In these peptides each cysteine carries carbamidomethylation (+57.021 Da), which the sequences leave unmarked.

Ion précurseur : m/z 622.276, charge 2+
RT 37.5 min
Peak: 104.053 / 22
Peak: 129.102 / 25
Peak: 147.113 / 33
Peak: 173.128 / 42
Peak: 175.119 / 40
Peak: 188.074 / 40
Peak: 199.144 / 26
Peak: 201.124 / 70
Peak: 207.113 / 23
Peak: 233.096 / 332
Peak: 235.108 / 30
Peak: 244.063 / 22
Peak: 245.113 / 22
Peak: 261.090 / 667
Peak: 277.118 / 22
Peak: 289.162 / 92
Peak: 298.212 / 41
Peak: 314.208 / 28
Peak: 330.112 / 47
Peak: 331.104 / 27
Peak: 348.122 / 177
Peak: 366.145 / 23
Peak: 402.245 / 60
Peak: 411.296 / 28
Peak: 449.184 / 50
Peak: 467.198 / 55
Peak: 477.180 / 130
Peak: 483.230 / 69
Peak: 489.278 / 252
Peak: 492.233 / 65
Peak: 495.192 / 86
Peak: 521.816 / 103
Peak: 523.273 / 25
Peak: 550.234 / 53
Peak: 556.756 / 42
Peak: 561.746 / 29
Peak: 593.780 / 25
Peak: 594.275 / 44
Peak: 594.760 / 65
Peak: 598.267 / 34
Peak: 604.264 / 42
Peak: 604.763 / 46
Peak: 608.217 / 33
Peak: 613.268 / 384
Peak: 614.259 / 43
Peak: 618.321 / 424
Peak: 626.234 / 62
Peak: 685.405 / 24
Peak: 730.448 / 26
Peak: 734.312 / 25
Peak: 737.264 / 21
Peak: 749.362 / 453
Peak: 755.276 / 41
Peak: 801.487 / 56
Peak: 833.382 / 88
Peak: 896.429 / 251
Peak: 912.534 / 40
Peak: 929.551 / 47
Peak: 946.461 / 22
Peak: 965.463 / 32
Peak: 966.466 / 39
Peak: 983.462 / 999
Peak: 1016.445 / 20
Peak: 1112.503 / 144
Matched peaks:
y1: 175.119
y2: 289.162
y3: 402.245
y4: 489.278
y5: 618.321
y6: 749.362
y7: 896.429
y8: 983.462
y8^2+: 492.233
y9: 1112.503
y9^2+: 556.756
b2: 261.090
b3: 348.122
b4: 495.192
b5: 626.234
b6: 755.276
y8-H2O^2+: 483.230
b3-H2O: 330.112
b4-H2O: 477.180
b5-H2O: 608.217
b6-H2O: 737.264
a2: 233.096
a4: 467.198
precursor-H2O^2+: 613.268
int. SL-CO: 173.128
int. SL: 201.124
int. SF-CO: 207.113
int. SF: 235.108
immonium M: 104.053
Suggested sequence: MESFMESLNR, 0.99
Mods: none; Molecular formula: C51H82N14O18S2; Monoisotopic mass: 1242.5373 Da

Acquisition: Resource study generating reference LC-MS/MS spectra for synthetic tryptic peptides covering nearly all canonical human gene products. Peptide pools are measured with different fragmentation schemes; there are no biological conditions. The sample: run type: standard. Acquired with HCD fragmentation. Material: synthetic peptides.